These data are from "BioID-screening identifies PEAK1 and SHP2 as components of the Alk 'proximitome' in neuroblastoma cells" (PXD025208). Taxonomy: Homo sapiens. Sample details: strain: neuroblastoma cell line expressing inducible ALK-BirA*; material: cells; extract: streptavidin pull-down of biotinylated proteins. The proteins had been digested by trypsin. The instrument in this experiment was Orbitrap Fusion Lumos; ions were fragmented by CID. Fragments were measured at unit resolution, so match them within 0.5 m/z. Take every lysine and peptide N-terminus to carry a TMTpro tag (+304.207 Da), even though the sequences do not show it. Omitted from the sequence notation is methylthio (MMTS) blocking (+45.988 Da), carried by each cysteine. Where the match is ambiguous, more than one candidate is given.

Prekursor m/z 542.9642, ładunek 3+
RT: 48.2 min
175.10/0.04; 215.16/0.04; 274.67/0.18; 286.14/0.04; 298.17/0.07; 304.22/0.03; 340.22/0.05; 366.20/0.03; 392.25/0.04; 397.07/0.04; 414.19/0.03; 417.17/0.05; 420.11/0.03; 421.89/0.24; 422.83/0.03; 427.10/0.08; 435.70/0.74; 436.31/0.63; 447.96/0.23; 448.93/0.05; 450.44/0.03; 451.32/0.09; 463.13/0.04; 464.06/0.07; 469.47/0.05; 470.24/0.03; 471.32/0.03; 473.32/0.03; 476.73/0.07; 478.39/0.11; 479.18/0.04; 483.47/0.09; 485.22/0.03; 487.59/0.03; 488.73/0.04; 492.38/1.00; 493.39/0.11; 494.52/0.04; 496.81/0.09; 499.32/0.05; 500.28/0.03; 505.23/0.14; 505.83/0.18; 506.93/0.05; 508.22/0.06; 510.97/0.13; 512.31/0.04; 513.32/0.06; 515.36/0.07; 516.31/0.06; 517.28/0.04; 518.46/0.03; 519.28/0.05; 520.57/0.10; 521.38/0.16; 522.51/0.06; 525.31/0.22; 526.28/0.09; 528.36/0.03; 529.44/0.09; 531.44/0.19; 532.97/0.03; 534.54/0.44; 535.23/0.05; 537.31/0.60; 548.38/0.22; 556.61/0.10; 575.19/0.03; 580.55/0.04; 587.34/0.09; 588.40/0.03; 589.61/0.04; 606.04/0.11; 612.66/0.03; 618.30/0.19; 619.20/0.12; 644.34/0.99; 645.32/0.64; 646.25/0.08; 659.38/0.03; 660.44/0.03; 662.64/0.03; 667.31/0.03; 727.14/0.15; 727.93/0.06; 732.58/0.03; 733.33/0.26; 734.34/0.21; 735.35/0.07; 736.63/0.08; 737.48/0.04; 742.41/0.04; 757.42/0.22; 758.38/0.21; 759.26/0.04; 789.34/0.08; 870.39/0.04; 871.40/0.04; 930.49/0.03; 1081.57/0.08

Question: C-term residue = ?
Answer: Arginine (R)

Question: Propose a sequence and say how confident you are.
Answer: SPEDHIGAVLER [99%]

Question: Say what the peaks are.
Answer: b6^2+ = 492.38 | y6 = 644.34 | b5^2+ = 435.70 | parent-H2O^3+ = 537.31 | b4 = 733.33 | y8^2+ = 447.96 | y7 = 757.42 | b3 or y11^2+ = 618.30 | b11^2+ = 727.14 | y9^2+ = 505.23 | b9^2+ = 606.04 | b7^2+ = 520.57 | b8^2+ = 556.61 | b6-H2O^2+ = 483.47 | y5 = 587.34 | y3 = 417.17 | b5 = 870.39 | y1 = 175.10 | y2-H2O = 286.14 | b1 = 392.25 | y5 isotope = 588.40 | y2 = 304.22

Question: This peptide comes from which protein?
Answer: Nucleolar GTP-binding protein 2 (GNL2, Q13823), residues 389 to 400.

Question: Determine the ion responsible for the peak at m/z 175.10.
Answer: At m/z 175.10 the ion is y1, which denotes the last residue (R), charge 1+.